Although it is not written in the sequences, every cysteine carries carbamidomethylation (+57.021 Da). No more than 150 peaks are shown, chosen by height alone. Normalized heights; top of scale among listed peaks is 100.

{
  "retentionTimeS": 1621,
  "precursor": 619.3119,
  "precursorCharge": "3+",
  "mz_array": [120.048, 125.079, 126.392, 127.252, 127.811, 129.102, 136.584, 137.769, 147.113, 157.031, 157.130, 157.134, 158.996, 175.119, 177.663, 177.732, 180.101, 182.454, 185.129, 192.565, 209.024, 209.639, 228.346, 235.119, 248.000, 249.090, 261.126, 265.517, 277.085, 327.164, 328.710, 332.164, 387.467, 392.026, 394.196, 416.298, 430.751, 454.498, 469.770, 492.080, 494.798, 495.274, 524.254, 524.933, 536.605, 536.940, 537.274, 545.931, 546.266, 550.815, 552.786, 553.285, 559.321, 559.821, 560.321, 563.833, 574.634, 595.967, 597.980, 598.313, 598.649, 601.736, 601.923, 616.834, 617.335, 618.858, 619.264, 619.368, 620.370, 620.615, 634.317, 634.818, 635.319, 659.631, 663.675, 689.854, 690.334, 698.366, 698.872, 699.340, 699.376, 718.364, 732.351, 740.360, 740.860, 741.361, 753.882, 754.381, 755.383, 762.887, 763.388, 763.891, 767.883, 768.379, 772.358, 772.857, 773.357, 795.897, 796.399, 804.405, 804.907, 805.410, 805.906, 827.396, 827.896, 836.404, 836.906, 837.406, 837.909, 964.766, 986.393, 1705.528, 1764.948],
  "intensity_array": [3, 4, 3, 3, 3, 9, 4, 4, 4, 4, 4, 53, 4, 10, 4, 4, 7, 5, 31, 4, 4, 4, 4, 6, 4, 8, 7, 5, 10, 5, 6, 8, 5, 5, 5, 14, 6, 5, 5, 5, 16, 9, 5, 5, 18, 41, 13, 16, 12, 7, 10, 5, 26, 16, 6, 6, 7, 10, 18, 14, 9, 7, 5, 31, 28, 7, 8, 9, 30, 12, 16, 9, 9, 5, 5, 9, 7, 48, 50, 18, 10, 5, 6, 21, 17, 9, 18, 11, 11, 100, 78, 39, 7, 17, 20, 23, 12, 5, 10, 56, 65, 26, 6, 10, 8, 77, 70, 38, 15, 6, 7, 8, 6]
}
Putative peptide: ALM[+15.9949]EYDESLRSELRK
Reliability: secure
Competing matches: none
Elemental formula: C78H130N22O28S
Precursor mass error: -0.4 ppm
Cleavages seen: 8 of 14
Protein match: Small ribosomal subunit protein uS9 (rpsI, P0A7X5)
Neutral mass: 1854.914 Da
Residues the ladder does not order: A1-L2, S8-E12, L13-R14
Interpreted peaks:
762.887: y12^2
763.388: y12^2 isotope
836.404: y13^2
836.906: y13^2 isotope
804.907: y13-CH4SO^2 isotope
804.405: y13-CH4SO^2
157.134: a2
698.872: y11^2 isotope
698.366: y11^2
763.891: y12^2 2nd isotope
837.406: y13^2 2nd isotope
616.834: y10^2
185.129: b2
617.335: y10^2 isotope
805.410: y13-CH4SO^2 2nd isotope
559.321: y9^2
597.980: prec-CH4SO^3
753.882: y12-H2O^2
494.798: y8^2
559.821: y9^2 isotope
837.909: y13^2 3rd isotope
416.298: y3
598.313: prec-CH4SO^3 isotope
754.381: y12-H2O^2 isotope
827.396: y13-H2O^2
699.376: y11^2 2nd isotope
689.854: y11-NH3^2
598.649: prec-CH4SO^3 2nd isotope
129.102: y1-H2O
827.896: y13-H2O^2 isotope
332.164: b3
560.321: y9^2 2nd isotope
805.906: y13-CH4SO^2 3rd isotope
147.113: y1

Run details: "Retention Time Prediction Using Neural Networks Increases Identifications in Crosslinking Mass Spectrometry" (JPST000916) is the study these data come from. Sample source (organism): Escherichia coli. The enzyme used for digestion was trypsin. Source instrument: Q Exactive.